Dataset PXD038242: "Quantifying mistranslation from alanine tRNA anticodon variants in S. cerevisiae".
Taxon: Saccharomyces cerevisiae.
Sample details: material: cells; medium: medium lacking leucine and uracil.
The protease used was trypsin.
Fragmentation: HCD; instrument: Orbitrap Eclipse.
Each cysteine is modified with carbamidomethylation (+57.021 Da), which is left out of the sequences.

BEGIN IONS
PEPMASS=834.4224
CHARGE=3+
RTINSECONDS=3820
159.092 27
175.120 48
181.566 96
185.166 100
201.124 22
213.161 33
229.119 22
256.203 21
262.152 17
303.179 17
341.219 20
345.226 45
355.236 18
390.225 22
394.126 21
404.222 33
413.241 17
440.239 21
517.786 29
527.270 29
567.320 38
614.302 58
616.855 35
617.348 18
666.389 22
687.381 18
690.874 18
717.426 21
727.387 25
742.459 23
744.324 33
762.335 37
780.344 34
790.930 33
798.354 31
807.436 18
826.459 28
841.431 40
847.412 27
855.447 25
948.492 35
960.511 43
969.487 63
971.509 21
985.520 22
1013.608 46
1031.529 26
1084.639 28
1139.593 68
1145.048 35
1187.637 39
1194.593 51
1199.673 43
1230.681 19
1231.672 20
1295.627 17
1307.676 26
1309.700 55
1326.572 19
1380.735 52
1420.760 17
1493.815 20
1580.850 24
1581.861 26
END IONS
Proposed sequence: IVDDYWESLAK[Acetyl]K[Acetyl]QNLSSHQR
Reliability: probable, 90%
Mass error: +4.3 ppm
Intensity explained: 48%
Cleavages seen: 17 of 19
Protein match: SWI/SNF global transcription activator complex subunit SWP82 (SWP82, P43554)
Position in protein: 206-225
Residues whose order the peaks leave open: D3-Y5
Fragment ions: 159.092 Imm-W, 175.120 y1, 185.166 a2, 201.124 internal SL, 213.161 b2, 303.179 y2, 341.219 internal K[Acetyl]K[Acetyl], 355.236 internal LAK[Acetyl], 394.126 internal DDY, 440.239 y3, 527.270 y4, 614.302 y5, 690.874 y11^2+, 727.387 y6, 790.930 y13^2+, 841.431 y7, 855.447 y14^2+, 948.492 y15^2+, 969.487 y8, 1139.593 y9, 1145.048 y18^2+, 1194.593 y19^2+, 1309.700 y10, 1380.735 y11, 1493.815 y12, 1580.850 y13, 1581.861 y13 M+1